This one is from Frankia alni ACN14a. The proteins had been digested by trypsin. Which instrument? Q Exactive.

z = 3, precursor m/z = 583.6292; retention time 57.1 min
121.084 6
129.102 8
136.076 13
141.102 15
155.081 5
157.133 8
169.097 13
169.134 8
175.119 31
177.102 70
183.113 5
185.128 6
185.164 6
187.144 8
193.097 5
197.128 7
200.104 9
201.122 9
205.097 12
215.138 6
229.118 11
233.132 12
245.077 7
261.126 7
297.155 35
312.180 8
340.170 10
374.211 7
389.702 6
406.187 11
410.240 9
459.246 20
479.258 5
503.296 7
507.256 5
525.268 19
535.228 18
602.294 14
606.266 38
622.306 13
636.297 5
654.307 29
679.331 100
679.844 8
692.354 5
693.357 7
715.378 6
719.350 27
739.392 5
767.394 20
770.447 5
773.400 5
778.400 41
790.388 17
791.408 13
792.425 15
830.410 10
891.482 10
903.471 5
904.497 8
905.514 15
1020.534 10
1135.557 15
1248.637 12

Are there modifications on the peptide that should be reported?
No, there is none to report.

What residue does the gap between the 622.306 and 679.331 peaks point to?
Subtraction gives 57.025, which matches the residue mass of glycine (G) (57.021).

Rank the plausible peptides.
{"GFPAQLDELVGYFHR": "99%"}

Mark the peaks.
136.08 (immonium Y), 141.10 (internal PA-CO), 169.10 (internal PA), 175.12 (y1), 177.10 (a2), 200.10 (internal AQ), 201.12 (internal LD-CO), 205.10 (b2), 229.12 (internal LD), 245.08 (internal DE), 297.16 (internal PAQ), 312.18 (y2), 340.17 (y5^2+), 389.70 (y6^2+), 410.24 (internal PAQL), 459.25 (y3), 525.27 (internal PAQLD), 622.31 (y4), 654.31 (internal PAQLDE), 679.33 (y5), 679.84 (y11-H2O^2+), 778.40 (y6), 891.48 (y7), 1020.53 (y8), 1135.56 (y9), 1248.64 (y10)